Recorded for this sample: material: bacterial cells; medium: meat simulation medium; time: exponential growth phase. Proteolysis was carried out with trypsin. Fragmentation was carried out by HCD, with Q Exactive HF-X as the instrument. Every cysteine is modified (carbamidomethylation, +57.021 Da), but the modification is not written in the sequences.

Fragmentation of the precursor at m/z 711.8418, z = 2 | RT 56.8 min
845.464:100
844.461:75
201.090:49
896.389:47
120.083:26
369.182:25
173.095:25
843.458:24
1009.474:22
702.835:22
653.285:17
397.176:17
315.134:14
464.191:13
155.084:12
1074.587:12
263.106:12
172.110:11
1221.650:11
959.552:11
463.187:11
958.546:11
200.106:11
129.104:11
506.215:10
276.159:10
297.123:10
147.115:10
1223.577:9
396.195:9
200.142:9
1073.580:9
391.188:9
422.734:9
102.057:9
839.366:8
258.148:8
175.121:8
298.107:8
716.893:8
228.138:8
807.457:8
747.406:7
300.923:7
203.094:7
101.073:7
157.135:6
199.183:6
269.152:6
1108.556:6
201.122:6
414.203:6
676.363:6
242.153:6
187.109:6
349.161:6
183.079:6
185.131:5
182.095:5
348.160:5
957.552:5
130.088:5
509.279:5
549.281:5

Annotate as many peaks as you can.
a1+ (101.07), imm E (102.06), imm F (120.08), y1-H2O+ (129.10), y1-NH3+ (130.09), y1+ (147.12), a2+ (172.11), b2-H2O+ (182.10), b2-NH3+ (183.08), b2+ (200.11), y2-H2O+ (258.15), y2+ (276.16), b3-H2O+ (297.12), b3-NH3+ (298.11), b3+ (315.13), y3+ (391.19), b4-H2O+ (396.20), b4-NH3+ (397.18), b4+ (414.20), y4+ (506.22), b5-H2O+ (509.28), y5+ (653.29), p-H2O++ (702.84), y6+ (839.37), y7+ (896.39), y8+ (1009.47), y9+ (1108.56), y10+ (1223.58)

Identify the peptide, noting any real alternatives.
QADVLGWFDDEK
Estimated confidence: 99%